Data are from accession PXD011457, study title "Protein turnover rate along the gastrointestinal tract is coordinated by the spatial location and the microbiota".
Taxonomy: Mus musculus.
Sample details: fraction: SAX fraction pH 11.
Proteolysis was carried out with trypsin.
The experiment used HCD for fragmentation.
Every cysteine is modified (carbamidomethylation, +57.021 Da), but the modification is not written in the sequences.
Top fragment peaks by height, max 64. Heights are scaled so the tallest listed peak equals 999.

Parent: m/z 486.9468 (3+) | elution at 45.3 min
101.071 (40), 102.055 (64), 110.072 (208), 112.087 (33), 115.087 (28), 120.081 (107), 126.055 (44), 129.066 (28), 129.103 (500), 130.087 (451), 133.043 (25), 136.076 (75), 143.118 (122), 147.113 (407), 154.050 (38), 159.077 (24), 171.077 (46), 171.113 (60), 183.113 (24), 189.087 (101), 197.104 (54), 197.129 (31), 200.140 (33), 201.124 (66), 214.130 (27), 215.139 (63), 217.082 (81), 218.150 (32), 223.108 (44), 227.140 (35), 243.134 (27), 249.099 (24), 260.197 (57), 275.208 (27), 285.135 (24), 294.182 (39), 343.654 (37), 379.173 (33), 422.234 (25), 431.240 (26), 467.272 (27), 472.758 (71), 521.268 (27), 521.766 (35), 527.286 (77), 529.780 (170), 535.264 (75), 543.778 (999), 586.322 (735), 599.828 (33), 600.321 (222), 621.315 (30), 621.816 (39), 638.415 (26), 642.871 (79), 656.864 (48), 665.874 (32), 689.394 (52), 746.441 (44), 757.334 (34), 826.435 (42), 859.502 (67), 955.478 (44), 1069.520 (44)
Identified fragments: 543.78 (b_10²⁺) | 129.10 (y_1-H2O) | 130.09 (y_1-NH3) | 147.11 (y_1) | 600.32 (b_11²⁺) | 143.12 (a_2) | 535.26 (b_10-NH3²⁺) | 102.06 (immonium E) | 171.11 (b_2) | 260.20 (y_2) | 656.86 (b_12²⁺) | 1069.52 (b_10-NH3) | 955.48 (b_9-NH3) | 826.44 (b_8-NH3) | 101.07 (GA-CO internal) | 112.09 (immonium R-NH3) | 129.07 (GA internal) | 422.23 (b_8²⁺) | 159.08 (TG internal)
Best hit: AVRMRTGAENLLK [0.90]
Formula: C61H111N21O18S
Precursor error: +3.4 ppm
Bond coverage: 5 of 12
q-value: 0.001
From protein: Rhophilin-2 (Rhpn2, Q8BWR8)
Order taken from the database: A1-V2, R3-A8, E9-N10